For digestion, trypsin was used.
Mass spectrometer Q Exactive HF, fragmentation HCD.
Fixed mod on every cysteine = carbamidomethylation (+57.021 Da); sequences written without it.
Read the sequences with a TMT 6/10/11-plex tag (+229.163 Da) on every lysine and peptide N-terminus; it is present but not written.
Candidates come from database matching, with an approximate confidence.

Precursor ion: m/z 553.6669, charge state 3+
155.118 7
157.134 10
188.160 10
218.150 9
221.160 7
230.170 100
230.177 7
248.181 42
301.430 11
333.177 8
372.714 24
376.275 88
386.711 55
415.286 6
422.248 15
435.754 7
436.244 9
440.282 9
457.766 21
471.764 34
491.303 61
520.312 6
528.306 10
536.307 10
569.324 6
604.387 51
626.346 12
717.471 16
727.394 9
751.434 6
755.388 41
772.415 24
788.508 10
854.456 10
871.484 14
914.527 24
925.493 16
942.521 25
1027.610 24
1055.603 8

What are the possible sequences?
AREGEVAIIDK (confident, 99%)

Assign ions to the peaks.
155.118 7 ?
157.134 10 ?
188.160 10 ?
218.150 9 ?
221.160 7 ?
230.170 100 intact tag
230.177 7 ?
248.181 42 ?
301.430 11 ?
333.177 8 ?
372.714 24 ?
376.275 88 y1+
386.711 55 b5++
415.286 6 ?
422.248 15 ?
435.754 7 ?
436.244 9 b6++
440.282 9 b2-NH3+
457.766 21 ?
471.764 34 b7++
491.303 61 y2+
520.312 6 ?
528.306 10 b8++
536.307 10 ?
569.324 6 b3-NH3+
604.387 51 y3+
626.346 12 b4-NH3+
717.471 16 y4+
727.394 9 ?
751.434 6 ?
755.388 41 b5-NH3+
772.415 24 b5+
788.508 10 y5+
854.456 10 b6-NH3+
871.484 14 b6+
914.527 24 a7+
925.493 16 b7-NH3+
942.521 25 b7+
1027.610 24 a8+
1055.603 8 b8+

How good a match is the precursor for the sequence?
The error is +1.2 ppm relative to the theoretical m/z of 553.6662.

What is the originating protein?
Connector enhancer of kinase suppressor of ras 2 (Cnksr2, Q80YA9), residues 962 to 972.

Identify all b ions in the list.
b5, b6, b7 and b8.